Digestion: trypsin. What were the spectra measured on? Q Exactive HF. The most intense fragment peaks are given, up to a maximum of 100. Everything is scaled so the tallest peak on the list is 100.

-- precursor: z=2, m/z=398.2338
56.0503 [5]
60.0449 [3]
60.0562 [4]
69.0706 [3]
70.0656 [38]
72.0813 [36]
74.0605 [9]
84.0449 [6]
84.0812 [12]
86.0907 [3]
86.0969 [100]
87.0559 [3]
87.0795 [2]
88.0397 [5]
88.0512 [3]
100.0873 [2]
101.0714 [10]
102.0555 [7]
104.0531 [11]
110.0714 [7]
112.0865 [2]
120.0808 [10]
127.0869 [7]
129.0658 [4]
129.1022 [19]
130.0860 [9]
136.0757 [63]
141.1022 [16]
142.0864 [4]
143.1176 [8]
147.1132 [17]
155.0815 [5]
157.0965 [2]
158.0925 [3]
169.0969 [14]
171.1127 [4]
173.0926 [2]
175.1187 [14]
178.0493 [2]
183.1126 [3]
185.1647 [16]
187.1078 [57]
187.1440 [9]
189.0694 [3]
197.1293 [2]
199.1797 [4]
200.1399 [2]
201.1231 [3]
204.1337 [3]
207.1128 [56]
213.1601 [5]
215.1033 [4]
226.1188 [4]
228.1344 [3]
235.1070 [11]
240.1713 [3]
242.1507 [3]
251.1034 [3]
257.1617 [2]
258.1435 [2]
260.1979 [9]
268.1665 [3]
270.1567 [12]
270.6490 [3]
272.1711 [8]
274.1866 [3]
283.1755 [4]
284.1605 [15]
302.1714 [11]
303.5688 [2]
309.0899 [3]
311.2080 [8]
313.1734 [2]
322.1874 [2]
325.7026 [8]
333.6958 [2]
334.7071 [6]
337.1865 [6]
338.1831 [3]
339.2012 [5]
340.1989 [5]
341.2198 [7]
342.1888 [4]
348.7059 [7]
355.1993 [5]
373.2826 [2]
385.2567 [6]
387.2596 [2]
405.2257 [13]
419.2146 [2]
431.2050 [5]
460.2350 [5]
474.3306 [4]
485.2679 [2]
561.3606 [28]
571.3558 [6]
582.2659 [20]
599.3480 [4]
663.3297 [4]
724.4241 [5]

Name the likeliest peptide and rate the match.
AYSTLIK
Confidence: high

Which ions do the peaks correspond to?
147.11: y1+ | 260.20: y2+ | 373.28: y3+ | 474.33: y4+ | 561.36: y5+ | 724.42: y6+ | 235.11: b2+ | 129.10: y1-H2O+ | 130.09: y1-NH3+ | 207.11: a2+ | 284.16: STL-H2O internal | 302.17: STL internal | 60.04: immonium S | 74.06: immonium T | 84.08: immonium K-NH3 | 86.10: immonium L/I | 136.08: immonium Y

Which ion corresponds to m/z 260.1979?
The ion at m/z 260.1979 is y2+, corresponding to the last 2 residues (IK), charge 1+.

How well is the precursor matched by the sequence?
theoretical_mz=398.2342; error=-1.0 ppm.

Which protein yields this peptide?
Carnitine O-acetyltransferase (CRAT, Q08DN5), residues 262 to 268.

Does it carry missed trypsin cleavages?
No, none.